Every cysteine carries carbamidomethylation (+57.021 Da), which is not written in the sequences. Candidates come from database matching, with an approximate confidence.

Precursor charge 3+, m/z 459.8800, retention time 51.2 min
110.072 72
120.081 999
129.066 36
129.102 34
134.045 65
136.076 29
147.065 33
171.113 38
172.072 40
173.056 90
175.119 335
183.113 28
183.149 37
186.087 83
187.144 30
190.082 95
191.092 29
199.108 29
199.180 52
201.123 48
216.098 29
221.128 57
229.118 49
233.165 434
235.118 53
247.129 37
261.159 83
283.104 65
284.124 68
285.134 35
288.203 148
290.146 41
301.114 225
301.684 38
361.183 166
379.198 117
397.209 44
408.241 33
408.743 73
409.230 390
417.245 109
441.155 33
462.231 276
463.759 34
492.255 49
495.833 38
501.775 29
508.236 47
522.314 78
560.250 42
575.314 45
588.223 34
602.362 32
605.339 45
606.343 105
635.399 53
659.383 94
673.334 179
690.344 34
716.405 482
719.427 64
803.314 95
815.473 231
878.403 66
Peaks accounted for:
175.119  y1+
290.146  y2+
361.183  y3+
462.231  y4+
575.314  y5+
690.344  y6+
878.403  y8+
508.236  y9++
216.098  b2+
803.314  b7+
441.155  int HGMD
110.072  Imm-H
120.081  Imm-F
ID: TNFHGMDITADR
Reliability: 0.99
Formula: C57H88N18O20S | Taxon: Phaffia rhodozyma | Stretches of unproven order: T1-N2, G5-M6

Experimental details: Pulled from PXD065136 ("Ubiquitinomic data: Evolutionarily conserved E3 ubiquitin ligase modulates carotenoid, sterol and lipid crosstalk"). organism=Phaffia rhodozyma. Protein cleavage by trypsin. The peptide ions were fragmented by HCD; the mass spectrometer was Q Exactive HF-X.